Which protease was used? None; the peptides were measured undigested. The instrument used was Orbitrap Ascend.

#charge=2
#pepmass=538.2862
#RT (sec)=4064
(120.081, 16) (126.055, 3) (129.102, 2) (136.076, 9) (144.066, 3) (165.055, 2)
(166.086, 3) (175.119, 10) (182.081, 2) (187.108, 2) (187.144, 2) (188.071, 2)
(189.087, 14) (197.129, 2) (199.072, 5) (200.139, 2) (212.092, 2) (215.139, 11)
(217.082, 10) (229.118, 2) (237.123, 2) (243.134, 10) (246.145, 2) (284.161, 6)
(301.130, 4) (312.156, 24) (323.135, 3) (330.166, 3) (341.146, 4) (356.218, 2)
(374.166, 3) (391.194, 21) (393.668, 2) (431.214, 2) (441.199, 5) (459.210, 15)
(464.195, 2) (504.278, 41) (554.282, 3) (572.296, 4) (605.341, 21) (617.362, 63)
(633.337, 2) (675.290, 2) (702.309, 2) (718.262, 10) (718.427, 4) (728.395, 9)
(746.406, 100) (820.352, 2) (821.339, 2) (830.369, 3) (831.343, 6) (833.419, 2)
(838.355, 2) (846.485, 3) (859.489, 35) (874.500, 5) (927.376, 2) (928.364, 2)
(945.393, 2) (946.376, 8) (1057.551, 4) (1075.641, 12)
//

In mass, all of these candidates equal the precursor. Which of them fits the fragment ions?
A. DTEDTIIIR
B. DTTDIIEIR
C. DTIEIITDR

C, that is, DTIEIITDR. Matching the b and y ions to the spectrum gives 4 for A, 3 for B and 10 for C.

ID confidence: almost certain
Fragment ions: 175.12 is y1, 187.14 is internal TI-CO, 189.09 is a2, 197.13 is internal TI-H2O, 199.07 is b2-H2O, 215.14 is internal TI, 217.08 is b2, 243.13 is internal IE, 312.16 is b3-H2O, 330.17 is b3, 356.22 is internal IEI, 374.17 is y3-NH3, 391.19 is y3, 431.21 is a4, 441.20 is b4-H2O, 459.21 is b4, 504.28 is y4, 554.28 is b5-H2O, 572.30 is b5, 617.36 is y5, 728.40 is y6-H2O, 746.41 is y6, 859.49 is y7